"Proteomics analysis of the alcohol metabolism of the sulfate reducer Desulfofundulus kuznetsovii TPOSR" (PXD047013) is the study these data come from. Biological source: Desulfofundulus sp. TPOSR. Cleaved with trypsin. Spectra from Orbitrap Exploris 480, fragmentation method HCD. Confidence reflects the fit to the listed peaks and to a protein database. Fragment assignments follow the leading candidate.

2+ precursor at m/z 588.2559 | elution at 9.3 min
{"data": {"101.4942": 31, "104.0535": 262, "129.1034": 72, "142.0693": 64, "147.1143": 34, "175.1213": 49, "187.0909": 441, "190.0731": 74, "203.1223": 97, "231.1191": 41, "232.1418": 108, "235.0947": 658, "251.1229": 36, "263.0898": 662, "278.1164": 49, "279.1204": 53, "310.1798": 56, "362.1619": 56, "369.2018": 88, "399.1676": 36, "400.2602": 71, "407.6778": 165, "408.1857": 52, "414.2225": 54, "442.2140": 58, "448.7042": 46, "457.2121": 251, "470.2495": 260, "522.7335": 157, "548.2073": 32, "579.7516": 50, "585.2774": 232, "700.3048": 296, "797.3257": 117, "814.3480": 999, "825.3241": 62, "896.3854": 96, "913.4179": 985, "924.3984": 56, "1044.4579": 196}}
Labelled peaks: {"814.3480": "y7", "913.4179": "y8", "263.0898": "b2", "235.0947": "a2", "700.3048": "y6", "104.0535": "Imm-M", "470.2495": "y4", "457.2121": "y8++", "585.2774": "y5", "1044.4579": "y9", "407.6778": "y7++", "522.7335": "y9++", "797.3257": "y7-NH3", "232.1418": "y2", "203.1223": "int(MV-CO)", "896.3854": "y8-NH3", "369.2018": "y3", "362.1619": "b3", "175.1213": "y1", "231.1191": "int(MV)", "399.1676": "y7-NH3++"}
Candidates, best first:
1) MMVNDDTHGR | 99%
Monoisotopic mass: 1174.4859 Da
Share of listed intensity explained: 81%
Bonds covered: 9 of 9
Specificity: one end was not made by the enzyme
Order not shown by the fragments: none